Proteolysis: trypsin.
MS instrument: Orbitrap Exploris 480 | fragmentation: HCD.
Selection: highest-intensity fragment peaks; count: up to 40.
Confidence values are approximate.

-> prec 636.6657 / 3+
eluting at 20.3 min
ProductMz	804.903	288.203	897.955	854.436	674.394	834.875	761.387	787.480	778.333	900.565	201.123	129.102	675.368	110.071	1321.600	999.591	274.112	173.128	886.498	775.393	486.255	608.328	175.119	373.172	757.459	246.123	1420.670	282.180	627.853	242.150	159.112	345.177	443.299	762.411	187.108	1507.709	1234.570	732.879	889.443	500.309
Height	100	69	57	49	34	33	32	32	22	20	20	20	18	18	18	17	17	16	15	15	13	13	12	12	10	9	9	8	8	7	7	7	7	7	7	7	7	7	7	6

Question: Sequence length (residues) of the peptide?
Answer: The peptide has 16 residues.

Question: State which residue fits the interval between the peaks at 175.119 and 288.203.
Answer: The difference is 113.084, which corresponds to leucine or isoleucine (L/I), residue mass 113.084.

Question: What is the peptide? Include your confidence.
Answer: LSVSGDEYLEQRKDIR (high)

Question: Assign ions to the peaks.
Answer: 159.11 = int SV-CO, 173.13 = a2, 175.12 = y1, 187.11 = int SV, 201.12 = b2, 282.18 = b3-H2O, 288.20 = y2, 675.37 = y10++, 732.88 = y11++, 761.39 = y12++, 804.90 = y13++, 854.44 = y14++, 889.44 = y15-NH3++, 897.96 = y15++

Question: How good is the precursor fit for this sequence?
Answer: Calculation gives m/z 636.6656, hence an error of +0.2 ppm.

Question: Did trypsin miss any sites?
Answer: 2, namely after R12 and K13.